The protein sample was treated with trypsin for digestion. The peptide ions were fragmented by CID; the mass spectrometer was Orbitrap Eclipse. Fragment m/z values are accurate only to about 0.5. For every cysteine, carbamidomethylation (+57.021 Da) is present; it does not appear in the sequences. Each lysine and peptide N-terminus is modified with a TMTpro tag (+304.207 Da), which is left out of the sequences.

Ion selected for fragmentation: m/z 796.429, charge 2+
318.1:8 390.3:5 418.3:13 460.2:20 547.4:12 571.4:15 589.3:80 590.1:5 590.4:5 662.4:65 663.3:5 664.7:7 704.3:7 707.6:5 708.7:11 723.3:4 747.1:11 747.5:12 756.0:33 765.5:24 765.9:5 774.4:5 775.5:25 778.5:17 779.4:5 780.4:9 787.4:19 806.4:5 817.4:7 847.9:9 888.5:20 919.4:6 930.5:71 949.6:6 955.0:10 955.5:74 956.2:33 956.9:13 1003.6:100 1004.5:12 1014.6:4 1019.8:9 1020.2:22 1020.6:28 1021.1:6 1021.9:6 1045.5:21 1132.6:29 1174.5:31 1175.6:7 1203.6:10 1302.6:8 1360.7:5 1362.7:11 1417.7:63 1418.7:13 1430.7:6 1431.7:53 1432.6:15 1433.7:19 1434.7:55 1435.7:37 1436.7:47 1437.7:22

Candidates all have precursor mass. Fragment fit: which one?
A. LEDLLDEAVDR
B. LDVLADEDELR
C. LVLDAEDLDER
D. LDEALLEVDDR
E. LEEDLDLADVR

Option A, LEDLLDEAVDR. How many b and y ions match? 17 for A, 4 for B, 3 for C, 6 for D and 9 for E.

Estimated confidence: 99%
Fragment ions:
a1: 390.3
b1: 418.3
y4: 460.2
b2: 547.4
y5-H2O: 571.4
y5: 589.3
y5 M+1: 590.1
b3: 662.4
b3 M+1: 663.3
y6: 704.3
a4: 747.5
b4: 775.5
precursor-H2O(2+): 787.4
y7: 817.4
b5: 888.5
y8: 930.5
b6: 1003.6
b6 M+1: 1004.5
y9: 1045.5
b7: 1132.6
y10: 1174.5
y10 M+1: 1175.6
b8: 1203.6
b9: 1302.6
b10: 1417.7
b10 M+1: 1418.7